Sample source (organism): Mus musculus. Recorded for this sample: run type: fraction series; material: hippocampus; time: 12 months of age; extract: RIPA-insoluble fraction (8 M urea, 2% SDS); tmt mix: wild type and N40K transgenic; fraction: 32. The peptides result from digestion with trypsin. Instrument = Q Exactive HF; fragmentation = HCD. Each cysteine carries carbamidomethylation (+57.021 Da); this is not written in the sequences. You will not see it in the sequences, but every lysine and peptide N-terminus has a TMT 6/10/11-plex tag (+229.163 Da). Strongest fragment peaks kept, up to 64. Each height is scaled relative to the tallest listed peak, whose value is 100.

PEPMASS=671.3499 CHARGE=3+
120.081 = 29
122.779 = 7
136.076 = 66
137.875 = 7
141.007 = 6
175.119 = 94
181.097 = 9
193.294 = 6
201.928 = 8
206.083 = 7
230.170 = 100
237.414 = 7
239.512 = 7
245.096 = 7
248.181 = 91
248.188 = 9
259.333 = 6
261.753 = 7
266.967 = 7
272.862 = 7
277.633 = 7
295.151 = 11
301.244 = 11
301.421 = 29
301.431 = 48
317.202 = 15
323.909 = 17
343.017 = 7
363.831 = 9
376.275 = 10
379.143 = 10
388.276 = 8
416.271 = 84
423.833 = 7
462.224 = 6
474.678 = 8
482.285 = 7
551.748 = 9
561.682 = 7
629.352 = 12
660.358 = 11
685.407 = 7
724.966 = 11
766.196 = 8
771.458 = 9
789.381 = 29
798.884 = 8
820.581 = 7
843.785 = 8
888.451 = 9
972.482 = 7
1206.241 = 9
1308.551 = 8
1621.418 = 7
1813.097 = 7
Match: SVPM[+15.9949]STYLVCFAVHR [high, 99%]
Modified residues: oxidation on M4
Chemical formula: C87[13C]4H143N22[15N]O24S2
Matched intensity: 52%
Backbone bonds with an ion: 8 of 14
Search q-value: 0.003
Taxon: Mus musculus
Precursor neutral mass: 2011.028 Da
Order taken from the database: P3-M4, S5-L8, A12-H14
What each peak is:
- 120.081: imm F
- 136.076: imm Y
- 175.119: y1
- 230.170: intact tag
- 245.096: int(PM[+15.9949])
- 295.151: y2-NH3
- 317.202: b1
- 379.143: int(CFA)
- 388.276: a2
- 416.271: b2
- 482.285: y4
- 629.352: y5
- 660.358: b4
- 789.381: y6
- 798.884: y13^2
- 888.451: y7